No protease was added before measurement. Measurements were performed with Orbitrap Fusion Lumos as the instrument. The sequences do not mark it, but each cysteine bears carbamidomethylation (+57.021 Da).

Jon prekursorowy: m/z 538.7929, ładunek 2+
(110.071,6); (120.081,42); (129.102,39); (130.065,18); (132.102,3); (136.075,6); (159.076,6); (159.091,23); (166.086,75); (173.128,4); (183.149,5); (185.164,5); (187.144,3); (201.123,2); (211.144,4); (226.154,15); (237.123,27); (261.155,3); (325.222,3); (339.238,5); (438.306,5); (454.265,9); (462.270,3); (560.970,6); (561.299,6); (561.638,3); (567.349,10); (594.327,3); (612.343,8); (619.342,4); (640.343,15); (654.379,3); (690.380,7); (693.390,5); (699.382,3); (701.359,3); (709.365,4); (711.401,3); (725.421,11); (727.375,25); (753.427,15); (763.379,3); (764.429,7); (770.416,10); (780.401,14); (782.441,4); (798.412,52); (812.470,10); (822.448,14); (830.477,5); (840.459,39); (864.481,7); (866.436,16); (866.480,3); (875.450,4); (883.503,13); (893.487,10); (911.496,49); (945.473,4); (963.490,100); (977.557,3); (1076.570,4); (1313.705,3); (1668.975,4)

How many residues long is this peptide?
Peptide length = 9 residues.

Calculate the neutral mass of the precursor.
A neutral mass of 1075.571 Da follows from (m/z − 1.00728) × 2.

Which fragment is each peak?
imm(F) (120.08), internal-SA (159.08), imm(W) (159.09), y1 (166.09), a2 (183.15), b2 (211.14), internal-PK (226.15), y2 (237.12), internal-PKV (325.22), b3 (339.24), b4 (438.31), internal-PKVE (454.27), b5 (567.35), internal-PKVEW (640.34), internal-PKVEWS (727.38), b6 (753.43), a7 (812.47), b7-H2O (822.45), b7 (840.46), y7 (866.44), a8 (883.50), b8-H2O (893.49), b8 (911.50), y8-H2O (945.47), y8 (963.49), p (1076.57)

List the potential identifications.
IPKVEWSAF [99%]

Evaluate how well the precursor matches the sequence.
Computed m/z 538.7924, giving +0.9 ppm error.

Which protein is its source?
Multifunctional methyltransferase subunit TRM112-like protein (TRMT112, Q9UI30, Homo sapiens), residues 46 to 54.